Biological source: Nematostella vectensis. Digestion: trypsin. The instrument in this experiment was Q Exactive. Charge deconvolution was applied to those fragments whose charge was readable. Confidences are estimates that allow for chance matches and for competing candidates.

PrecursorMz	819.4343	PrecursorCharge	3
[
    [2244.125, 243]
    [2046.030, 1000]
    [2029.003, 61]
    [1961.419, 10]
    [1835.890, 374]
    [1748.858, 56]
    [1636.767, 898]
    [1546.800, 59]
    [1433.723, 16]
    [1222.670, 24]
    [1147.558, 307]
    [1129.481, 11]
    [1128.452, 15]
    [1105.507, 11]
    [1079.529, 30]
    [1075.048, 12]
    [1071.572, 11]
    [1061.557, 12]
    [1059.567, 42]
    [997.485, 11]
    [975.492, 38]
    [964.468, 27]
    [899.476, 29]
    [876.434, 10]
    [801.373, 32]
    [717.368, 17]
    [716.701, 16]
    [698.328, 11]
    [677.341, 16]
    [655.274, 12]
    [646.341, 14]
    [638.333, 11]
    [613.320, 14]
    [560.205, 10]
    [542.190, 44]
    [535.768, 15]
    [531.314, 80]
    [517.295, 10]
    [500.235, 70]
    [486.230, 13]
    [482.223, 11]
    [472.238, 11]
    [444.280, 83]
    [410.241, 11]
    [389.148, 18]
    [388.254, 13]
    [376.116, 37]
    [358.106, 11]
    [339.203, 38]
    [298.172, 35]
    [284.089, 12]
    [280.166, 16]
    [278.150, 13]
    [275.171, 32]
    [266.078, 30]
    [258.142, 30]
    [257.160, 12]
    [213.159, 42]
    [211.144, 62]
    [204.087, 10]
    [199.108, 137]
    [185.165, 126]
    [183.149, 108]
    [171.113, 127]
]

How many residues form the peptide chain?
Number of residues: 24.

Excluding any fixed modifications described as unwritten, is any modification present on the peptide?
No modifications to list.

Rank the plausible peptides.
IVPTPISSDIGTKPSSSSNAEIQK
Match confidence: 99%

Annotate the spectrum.
int. IG (171.113), int. PI-CO (183.149), a2 (185.165), int. PT (199.108), int. PI (211.144), b2 (213.159), y2-H2O (257.160), y2-NH3 (258.142), y2 (275.171), y3 (388.254), int. PISSD (500.235), y4 (517.295), int. PISSDI (613.320), y12^2+ (638.333), y14^2+ (717.368), y8 (876.434), y11 (1147.558), y14 (1433.723), y15 (1546.800), y17 (1748.858), y18 (1835.890), y20-NH3 (2029.003), y20 (2046.030), y22 (2244.125)

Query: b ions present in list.
b2.

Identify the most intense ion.
Ion y20 is the peak at m/z 2046.030: the last 20 residues (PISSDIGTKPSSSSNAEIQK), charge 1+.